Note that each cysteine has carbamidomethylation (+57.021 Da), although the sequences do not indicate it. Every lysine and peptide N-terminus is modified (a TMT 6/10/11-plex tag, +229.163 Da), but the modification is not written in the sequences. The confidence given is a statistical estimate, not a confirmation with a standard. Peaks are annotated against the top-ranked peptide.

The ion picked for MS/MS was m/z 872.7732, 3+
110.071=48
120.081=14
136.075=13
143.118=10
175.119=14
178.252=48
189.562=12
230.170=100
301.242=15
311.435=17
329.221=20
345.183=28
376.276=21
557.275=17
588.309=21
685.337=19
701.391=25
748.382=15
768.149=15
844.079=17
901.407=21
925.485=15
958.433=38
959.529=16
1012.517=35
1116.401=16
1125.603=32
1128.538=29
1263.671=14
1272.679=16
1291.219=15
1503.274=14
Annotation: 110.071 = Imm-H | 136.075 = Imm-Y | 175.119 = y1+ | 230.170 = tag ion | 557.275 = b3+ | 588.309 = y5+ | 685.337 = b4+ | 701.391 = y6+ | 901.407 = b6+ | 925.485 = y8+ | 958.433 = b7+ | 1012.517 = y9+ | 1125.603 = y10+ | 1128.538 = b9+
Possible identities: {"DPDQTDGLGLSYLSSHIANVER": "99%"}
PTMs: only the fixed ones
Molecular formula: C109[13C]4H179N30[15N]O40
Calculated monoisotopic mass: 2615.3030 Da
Share of listed intensity explained: 57%
Backbone bonds with an ion: 11 of 21
Organism: Homo sapiens

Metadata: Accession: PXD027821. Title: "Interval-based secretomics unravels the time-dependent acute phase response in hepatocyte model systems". Organism(s): Homo sapiens. The protease here was trypsin. Analysis was carried out on Q Exactive.